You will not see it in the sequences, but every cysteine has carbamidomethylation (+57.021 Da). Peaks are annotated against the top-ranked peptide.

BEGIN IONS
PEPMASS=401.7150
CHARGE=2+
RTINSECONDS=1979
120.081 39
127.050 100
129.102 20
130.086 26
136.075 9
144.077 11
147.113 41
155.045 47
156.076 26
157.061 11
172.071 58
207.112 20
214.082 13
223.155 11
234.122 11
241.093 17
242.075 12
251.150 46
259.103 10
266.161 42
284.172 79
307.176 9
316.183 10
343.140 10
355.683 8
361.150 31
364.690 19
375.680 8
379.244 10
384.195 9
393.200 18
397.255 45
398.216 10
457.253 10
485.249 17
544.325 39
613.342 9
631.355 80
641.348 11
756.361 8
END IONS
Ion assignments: {"147.11": "y1 +K", "284.17": "y2 +H", "397.26": "y3 +L", "544.33": "y4 +F", "631.36": "y5 +S", "316.18": "y5++", "172.07": "b2 +GN", "259.10": "b3 +S", "129.10": "y1-H2O", "130.09": "y1-NH3", "266.16": "y2-H2O", "379.24": "y3-H2O", "613.34": "y5-H2O", "307.18": "y5-H2O++", "364.69": "y6-NH3++", "155.05": "b2-NH3", "241.09": "b3-H2O", "242.08": "b3-NH3", "144.08": "a2", "393.20": "p-NH3++", "223.16": "int(LH-CO)", "251.15": "int(LH)", "398.22": "int(FLH)", "485.25": "int(SFLH)", "120.08": "Imm-F"}
Sequence: GNSFLHK
Confidence in the match: near certain
PTMs: none; Chemical formula: C36H55N11O10; Calculated mass: 801.4133 Da; Error: +2.6 ppm; Bond coverage: 5 of 6; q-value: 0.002; Organism: Homo sapiens; Peptide ends: one end was not made by the enzyme; Order taken from the database: G1-N2

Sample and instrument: The sample was prepared from Homo sapiens. Sample conditions: material: L-PRF conditioned medium; extract: conditioned medium, 3 kDa ultrafiltration. The proteins had been digested by trypsin. Peptides were fragmented with HCD and the spectra were recorded on LTQ Orbitrap Elite.